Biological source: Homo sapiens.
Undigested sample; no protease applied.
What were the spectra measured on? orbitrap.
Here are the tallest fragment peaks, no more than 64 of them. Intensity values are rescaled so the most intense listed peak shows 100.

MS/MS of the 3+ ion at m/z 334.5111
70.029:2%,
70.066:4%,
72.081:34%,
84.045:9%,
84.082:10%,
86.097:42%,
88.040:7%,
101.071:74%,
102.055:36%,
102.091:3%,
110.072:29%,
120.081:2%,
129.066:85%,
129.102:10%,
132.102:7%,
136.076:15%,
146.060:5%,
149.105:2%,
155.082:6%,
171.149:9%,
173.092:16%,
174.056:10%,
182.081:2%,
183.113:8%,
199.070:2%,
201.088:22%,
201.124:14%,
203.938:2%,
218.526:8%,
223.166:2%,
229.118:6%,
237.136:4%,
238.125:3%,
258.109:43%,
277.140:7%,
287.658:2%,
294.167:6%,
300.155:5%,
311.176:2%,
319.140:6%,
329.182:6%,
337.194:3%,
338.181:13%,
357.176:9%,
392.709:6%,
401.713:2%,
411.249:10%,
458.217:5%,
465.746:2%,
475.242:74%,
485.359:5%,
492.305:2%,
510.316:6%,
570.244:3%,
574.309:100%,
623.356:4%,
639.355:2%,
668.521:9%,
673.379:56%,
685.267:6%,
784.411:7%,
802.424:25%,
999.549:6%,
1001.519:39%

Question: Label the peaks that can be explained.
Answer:
| m/z | ion |
|---|---|
| 72.081 | Imm-V |
| 84.045 | Imm-E-H2O |
| 101.071 | a2 |
| 102.055 | Imm-E |
| 110.072 | Imm-H |
| 129.066 | b2 |
| 136.076 | Imm-Y |
| 173.092 | int. AE-CO |
| 182.081 | y1 |
| 201.088 | int. AE |
| 201.124 | int. EV-CO |
| 229.118 | int. EV |
| 237.136 | int. VH |
| 238.125 | y3 2+ |
| 258.109 | int. GAE |
| 287.658 | y4 2+ |
| 294.167 | int. HR |
| 300.155 | int. AEV |
| 337.194 | y5 2+ |
| 338.181 | y2 |
| 357.176 | int. GAEV |
| 392.709 | y6-H2O 2+ |
| 401.713 | y6 2+ |
| 458.217 | y3-NH3 |
| 465.746 | y8 2+ |
| 475.242 | y3 |
| 492.305 | int. VVHR |
| 574.309 | y4 |
| 673.379 | y5 |
| 784.411 | y6-H2O |
| 802.424 | y6 |
| 1001.519 | prec |

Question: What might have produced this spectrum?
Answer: AGAEVVHRY
Certainty: high